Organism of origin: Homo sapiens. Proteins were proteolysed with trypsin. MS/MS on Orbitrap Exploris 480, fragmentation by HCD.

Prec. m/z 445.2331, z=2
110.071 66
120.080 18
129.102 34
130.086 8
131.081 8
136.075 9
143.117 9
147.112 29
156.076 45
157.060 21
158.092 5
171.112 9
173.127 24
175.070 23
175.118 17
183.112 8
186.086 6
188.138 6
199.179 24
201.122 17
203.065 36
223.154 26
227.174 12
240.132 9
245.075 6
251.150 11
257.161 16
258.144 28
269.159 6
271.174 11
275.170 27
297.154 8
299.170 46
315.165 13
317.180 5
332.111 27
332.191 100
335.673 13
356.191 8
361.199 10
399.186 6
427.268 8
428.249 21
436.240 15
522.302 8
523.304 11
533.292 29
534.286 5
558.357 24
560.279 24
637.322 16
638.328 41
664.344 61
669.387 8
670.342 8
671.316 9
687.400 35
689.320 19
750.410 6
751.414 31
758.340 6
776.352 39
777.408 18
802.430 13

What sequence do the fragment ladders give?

Precursor m/z 445.2331 at 2+ works out to 888.452 Da neutral mass.

From the C-terminus, the y series, with water plus one proton (19.018) as its origin:
y1 147.112: +128.094 = K
y2 275.170: +128.058 = Q
y? 558.357: +283.187 = a gap (residues unknown)
y? 687.400: +129.043 = E
y? 802.430: +115.030 = D
The last y ion falls 87.03 short of MH+, which corresponds to S

Combined: SDE(283.187 Da)QK. These steps give only the mass of each gap.

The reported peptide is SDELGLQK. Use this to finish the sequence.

283.187 Da is LGL, whose residues add up to 283.190.
Calculated mass 888.455 Da; observed 888.452 Da.

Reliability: 0.98
Interpreted peaks: y1 at 147.112, y2 at 275.170, y5 at 558.357, y6 at 687.400, y7 at 802.430, b2 at 203.065, y1-H2O at 129.102, y1-NH3 at 130.086, y2-H2O at 257.161, y2-NH3 at 258.144, y4-NH3 at 428.249, y6-H2O at 669.387, a2 at 175.070, internal GLQ at 299.170